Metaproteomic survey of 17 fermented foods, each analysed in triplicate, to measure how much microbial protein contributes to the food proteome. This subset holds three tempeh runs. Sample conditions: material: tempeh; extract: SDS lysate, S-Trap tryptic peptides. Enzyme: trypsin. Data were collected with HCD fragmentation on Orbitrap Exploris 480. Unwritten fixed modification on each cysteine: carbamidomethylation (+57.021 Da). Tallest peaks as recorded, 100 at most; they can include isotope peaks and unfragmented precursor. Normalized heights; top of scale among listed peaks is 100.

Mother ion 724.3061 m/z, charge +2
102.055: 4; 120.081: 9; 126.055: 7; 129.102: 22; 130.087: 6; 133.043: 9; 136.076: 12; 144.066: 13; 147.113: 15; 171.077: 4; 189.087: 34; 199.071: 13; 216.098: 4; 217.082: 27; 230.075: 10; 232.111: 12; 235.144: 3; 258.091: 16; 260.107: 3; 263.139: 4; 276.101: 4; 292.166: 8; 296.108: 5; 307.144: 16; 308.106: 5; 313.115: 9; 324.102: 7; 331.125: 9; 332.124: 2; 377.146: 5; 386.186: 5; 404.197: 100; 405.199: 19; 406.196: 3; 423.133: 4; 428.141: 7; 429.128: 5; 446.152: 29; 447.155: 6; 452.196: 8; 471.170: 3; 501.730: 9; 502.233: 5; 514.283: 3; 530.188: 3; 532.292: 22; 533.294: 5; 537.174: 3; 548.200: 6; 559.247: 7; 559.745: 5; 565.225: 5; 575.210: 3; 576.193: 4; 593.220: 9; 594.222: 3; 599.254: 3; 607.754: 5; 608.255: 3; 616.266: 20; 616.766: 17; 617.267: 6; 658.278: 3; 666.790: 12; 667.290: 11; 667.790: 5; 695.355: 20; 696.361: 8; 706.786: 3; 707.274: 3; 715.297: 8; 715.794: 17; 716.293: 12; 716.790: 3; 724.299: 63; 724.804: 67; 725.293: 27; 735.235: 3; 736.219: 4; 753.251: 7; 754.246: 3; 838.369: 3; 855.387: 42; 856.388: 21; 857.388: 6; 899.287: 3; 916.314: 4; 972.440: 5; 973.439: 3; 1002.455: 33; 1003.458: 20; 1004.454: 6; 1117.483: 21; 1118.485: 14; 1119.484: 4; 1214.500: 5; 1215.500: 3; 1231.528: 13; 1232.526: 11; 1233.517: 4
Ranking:
#1 DTNDFCYKPCK (0.99)
Observed mass: 1446.598 Da
Termini: one end was not made by the enzyme
Residues the ladder does not order: none
Ions assigned: {"147.113": "y1", "307.144": "y2", "404.197": "y3", "532.292": "y4", "695.355": "y5", "855.387": "y6", "1002.455": "y7", "501.730": "y7++", "1117.483": "y8", "559.247": "y8++", "1231.528": "y9", "616.266": "y9++", "666.790": "y10++", "217.082": "b2", "331.125": "b3", "446.152": "b4", "593.220": "b5", "753.251": "b6", "916.314": "b7", "129.102": "y1-H2O", "130.087": "y1-NH3", "386.186": "y3-H2O", "514.283": "y4-H2O", "1214.500": "y9-NH3", "607.754": "y9-NH3++", "658.278": "y10-NH3++", "199.071": "b2-H2O", "313.115": "b3-H2O", "428.141": "b4-H2O", "429.128": "b4-NH3", "575.210": "b5-H2O", "576.193": "b5-NH3", "735.235": "b6-H2O", "736.219": "b6-NH3", "899.287": "b7-NH3", "189.087": "a2", "565.225": "a5", "715.297": "parent-H2O++", "715.794": "parent-NH3++", "724.299": "parent++", "216.098": "TN internal", "258.091": "PC internal", "292.166": "YK internal", "296.108": "CY-CO internal", "308.106": "FC internal", "324.102": "CY internal", "377.146": "NDF internal", "423.133": "DFC internal", "452.196": "CYK internal", "471.170": "FCY internal", "537.174": "NDFC internal", "120.081": "imm(F)", "133.043": "imm(C(cam))", "136.076": "imm(Y)", "405.199": "y3 iso1", "447.155": "b4 iso1", "502.233": "y7++ iso1", "533.294": "y4 iso1", "559.745": "y8++ iso1", "594.222": "b5 iso1", "608.255": "y9-NH3++ iso1", "616.766": "y9++ iso1", "617.267": "y9++ iso2", "667.290": "y10++ iso1", "667.790": "y10++ iso2", "696.361": "y5 iso1", "716.293": "parent-NH3++ iso1", "716.790": "parent-NH3++ iso2", "724.804": "parent++ iso1", "856.388": "y6 iso1", "857.388": "y6 iso2", "1003.458": "y7 iso1", "1004.454": "y7 iso2", "1118.485": "y8 iso1", "1119.484": "y8 iso2", "1215.500": "y9-NH3 iso1", "1232.526": "y9 iso1"}